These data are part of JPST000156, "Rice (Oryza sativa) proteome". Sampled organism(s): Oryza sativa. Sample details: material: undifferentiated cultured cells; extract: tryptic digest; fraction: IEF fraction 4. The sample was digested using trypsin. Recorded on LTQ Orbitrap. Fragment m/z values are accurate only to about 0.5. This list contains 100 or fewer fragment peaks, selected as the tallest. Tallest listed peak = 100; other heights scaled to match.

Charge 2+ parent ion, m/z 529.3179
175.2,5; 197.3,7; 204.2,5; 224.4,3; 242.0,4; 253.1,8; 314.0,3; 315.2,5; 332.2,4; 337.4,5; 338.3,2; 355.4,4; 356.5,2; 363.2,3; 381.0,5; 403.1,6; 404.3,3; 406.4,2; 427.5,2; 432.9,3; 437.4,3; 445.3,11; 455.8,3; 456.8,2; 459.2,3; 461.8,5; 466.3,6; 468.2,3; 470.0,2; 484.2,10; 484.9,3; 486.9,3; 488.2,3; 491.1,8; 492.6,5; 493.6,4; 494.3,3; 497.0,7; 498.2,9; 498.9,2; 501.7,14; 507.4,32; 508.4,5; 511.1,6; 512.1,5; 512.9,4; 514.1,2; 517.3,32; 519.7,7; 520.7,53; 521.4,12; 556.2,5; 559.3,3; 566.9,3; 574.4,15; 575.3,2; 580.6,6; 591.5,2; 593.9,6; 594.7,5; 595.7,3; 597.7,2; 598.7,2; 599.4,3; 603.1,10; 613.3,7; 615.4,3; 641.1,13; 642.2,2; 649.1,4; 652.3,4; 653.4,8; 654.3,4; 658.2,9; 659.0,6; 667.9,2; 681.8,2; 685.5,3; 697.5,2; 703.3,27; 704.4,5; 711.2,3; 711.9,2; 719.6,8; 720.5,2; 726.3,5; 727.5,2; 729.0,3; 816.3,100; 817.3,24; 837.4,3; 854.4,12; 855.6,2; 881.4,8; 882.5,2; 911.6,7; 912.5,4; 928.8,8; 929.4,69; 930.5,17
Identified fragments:
ion	m/z
y(3)	332.2
y(4)	445.3
y(5)	574.4
y(6)	703.3
y(7)	816.3
y(8)	929.4
b(2)	242.0
b(4)	484.2
b(5)	613.3
b(6)	726.3
b(7)	854.4
y(5)-H2O	556.2
b(4)-H2O	466.3
b(7)-NH3	837.4
p-H2O++	520.7
y(5) isotope	575.3
y(6) isotope	704.4
b(6) isotope	727.5
y(7) isotope	817.3
b(7) isotope	855.6
y(8) isotope	930.5
First choice: KIIEEIQGK, firm, 99%
Modifications: none | Molecular formula: C47H84N12O15 | Monoisotopic mass: 1056.6179 Da | Share of listed intensity explained: 48% | Cleavages seen: 7 of 8 | Neutral mass: 1056.621 Da